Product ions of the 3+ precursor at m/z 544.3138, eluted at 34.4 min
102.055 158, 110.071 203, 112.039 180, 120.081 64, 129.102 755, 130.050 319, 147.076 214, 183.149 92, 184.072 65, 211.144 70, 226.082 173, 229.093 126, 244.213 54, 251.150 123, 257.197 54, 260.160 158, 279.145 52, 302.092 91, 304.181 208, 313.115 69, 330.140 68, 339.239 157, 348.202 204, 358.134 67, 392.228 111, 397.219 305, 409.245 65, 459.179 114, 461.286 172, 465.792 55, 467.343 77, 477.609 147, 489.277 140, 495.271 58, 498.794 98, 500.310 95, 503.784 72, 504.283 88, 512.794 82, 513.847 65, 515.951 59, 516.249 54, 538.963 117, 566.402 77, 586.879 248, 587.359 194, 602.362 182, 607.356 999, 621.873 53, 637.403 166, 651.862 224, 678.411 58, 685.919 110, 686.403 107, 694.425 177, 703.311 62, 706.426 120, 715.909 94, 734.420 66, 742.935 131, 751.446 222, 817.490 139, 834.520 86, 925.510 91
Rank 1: [+42.0106]-SNNTPLKKVPIHLQ (99%)
PTMs: acetylation on the N-terminus | Formula: C73H123N21O21 | Calculated mass: 1629.9202 Da | Mass error: -0.4 ppm | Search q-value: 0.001 | Protein match: dihydropyrimidinase (LOC103509550, A0A1S3D1S6) | Protein positions: 2-15 | Taxon: Diaphorina citri
What each peak is: 607.356 (y5+) | 130.050 (b1+) | 397.219 (y3+) | 586.879 (y10++) | 751.446 (y13++) | 147.076 (y1+) | 304.181 (y5++) | 348.202 (int PIH) | 110.071 (imm. H) | 694.425 (y12++) | 226.082 (b2-H2O+) | 461.286 (int PIHL) | 637.403 (y11++) | 102.055 (a1+) | 260.160 (y2+) | 339.239 (int PLK) | 817.490 (y7-NH3+) | 742.935 (b13++) | 229.093 (int NN) | 251.150 (int IH) | 706.426 (y6+) | 459.179 (b4+) | 183.149 (int PL-CO) | 925.510 (b8+) | 504.283 (b9-NH3++) | 834.520 (y7+) | 512.794 (b9++) | 566.402 (int PLKKV) | 503.784 (b9-H2O++) | 211.144 (int PL) | 330.140 (a3+) | 358.134 (b3+) | 734.420 (b13-NH3++) | 257.197 (int KK)

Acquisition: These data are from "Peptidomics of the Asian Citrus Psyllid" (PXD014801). Sample: Diaphorina citri. Enzyme: none (no digestion step). Instrument used: Orbitrap Fusion Lumos.